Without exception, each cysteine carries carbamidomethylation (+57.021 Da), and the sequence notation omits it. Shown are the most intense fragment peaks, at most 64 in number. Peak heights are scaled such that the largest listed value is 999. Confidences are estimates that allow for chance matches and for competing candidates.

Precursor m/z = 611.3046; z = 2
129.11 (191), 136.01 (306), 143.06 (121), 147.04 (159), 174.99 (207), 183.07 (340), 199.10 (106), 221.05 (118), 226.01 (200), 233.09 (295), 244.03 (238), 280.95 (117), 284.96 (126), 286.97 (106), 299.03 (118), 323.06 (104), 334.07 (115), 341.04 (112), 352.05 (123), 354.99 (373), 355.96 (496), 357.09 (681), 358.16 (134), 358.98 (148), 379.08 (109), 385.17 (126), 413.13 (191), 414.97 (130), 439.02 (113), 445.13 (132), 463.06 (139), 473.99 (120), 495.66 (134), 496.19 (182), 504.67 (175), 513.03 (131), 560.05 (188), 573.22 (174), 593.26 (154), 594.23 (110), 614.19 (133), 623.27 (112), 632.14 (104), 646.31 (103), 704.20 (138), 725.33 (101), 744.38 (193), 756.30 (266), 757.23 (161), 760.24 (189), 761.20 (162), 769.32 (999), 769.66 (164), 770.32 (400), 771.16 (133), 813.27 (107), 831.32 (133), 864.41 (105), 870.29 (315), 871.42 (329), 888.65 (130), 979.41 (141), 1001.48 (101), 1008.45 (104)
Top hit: DVHNYITGFR
Estimated confidence: 90%
Other possibilities: -
PTMs: none; Theoretical neutral mass: 1220.5938 Da; Precursor mass error: +0.7 ppm; Backbone bonds with an ion: 5 of 9; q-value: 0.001; Order not fixed by the main ion series: D1-H3, I6-T7, G8-F9
Ions assigned:
- y_7+, 870.29
- imm. Y, 136.01
- y_6+, 756.30
- y_1+, 174.99
- y_6+ 13C, 757.23
- y_5+, 593.26
- b_3+, 352.05
- b_3-H2O+, 334.07
- y_3+, 379.08

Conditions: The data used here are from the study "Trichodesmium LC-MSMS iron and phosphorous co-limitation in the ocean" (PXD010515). Material from Trichodesmium erythraeum IMS101 was analysed. Experimental condition: strain: IMS101. The protein sample was treated with trypsin for digestion. The instrument used was Orbitrap Fusion. Expect fragment mass errors of up to 0.5 m/z.